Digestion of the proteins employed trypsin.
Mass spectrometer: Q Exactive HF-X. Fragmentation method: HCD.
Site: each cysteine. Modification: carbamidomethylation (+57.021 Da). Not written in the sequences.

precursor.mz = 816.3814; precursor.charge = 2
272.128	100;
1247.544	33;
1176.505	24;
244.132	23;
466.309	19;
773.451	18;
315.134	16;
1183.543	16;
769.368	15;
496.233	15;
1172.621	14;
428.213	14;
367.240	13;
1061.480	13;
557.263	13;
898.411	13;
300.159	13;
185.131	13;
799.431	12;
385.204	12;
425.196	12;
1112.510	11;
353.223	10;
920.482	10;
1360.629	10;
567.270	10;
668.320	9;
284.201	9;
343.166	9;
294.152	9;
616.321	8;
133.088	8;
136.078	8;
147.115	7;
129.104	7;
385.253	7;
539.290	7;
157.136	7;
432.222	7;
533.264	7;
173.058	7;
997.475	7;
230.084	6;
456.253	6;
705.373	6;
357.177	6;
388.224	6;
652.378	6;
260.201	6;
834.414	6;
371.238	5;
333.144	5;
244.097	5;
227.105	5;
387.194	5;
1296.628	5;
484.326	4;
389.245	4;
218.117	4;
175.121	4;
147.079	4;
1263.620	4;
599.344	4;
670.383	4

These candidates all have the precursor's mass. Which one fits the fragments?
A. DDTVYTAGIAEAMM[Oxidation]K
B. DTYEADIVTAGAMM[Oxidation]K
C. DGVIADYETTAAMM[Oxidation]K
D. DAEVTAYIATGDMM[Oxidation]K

C
The counts of b and y ions that match are 4 for A, 4 for B, 15 for C and 3 for D.

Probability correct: 95%
Marked peaks: y1 147.12 | y2 294.15 | y3 425.20 | y4 496.23 | y5 567.27 | y6 668.32 | y7 769.37 | y8 898.41 | y9 1061.48 | y10 1176.51 | y11 1247.54 | y12 1360.63 | b2 173.06 | b3 272.13 | b5 456.25 | y1-H2O 129.10 | y7-CH4SO 705.37 | y8-CH4SO 834.41 | y9-CH4SO 997.48 | y10-CH4SO 1112.51 | y11-CH4SO 1183.54 | y12-CH4SO 1296.63 | a3 244.13 | int. IA-CO 157.14 | int. IA 185.13 | int. VIA 284.20 | int. IAD 300.16 | Y immonium 136.08